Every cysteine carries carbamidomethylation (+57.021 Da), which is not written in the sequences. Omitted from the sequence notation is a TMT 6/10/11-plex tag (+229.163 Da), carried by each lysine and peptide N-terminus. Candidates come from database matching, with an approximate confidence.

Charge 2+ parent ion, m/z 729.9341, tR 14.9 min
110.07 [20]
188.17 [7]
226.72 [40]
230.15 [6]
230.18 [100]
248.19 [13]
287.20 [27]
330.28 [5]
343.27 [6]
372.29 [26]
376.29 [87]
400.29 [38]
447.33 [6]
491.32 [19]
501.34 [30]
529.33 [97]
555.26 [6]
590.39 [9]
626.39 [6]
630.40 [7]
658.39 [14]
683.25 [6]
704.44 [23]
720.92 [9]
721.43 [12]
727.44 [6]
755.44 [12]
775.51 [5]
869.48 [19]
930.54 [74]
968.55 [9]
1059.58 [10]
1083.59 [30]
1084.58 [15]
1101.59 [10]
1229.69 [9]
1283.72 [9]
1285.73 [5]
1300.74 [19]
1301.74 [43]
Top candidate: GLEPENVDK
P(correct): 90%
Competing matches: none
Modified residues: only the fixed ones; Formula: C58[13C]8H109N13[15N]2O21; Precursor error: +27.7 ppm; Matched intensity: 72%; Cleavages seen: 8 of 8; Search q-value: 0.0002; Precursor neutral mass: 1457.854 Da; Stretches of unproven order: none
Assignments: tag ion (230.18) | b1 (287.20) | a2 (372.29) | y1 (376.29) | b2 (400.29) | y2 (491.32) | a3 (501.34) | b3 (529.33) | int. PENVD (555.26) | y3 (590.39) | b4 (626.39) | y4 (704.44) | a5 (727.44) | b5 (755.44) | b6 (869.48) | y6 (930.54) | b7 (968.55) | y7 (1059.58) | b8 (1083.59) | b8 isotope (1084.58)

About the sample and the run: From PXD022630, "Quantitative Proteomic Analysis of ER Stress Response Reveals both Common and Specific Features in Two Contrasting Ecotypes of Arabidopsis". The sample was sourced from Arabidopsis thaliana. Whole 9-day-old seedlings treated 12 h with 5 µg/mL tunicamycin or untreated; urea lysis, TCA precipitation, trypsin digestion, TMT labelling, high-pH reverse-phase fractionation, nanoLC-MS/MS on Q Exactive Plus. Recorded for this sample: material: whole seedlings. The proteins were cleaved with trypsin. Ions fragmented via HCD.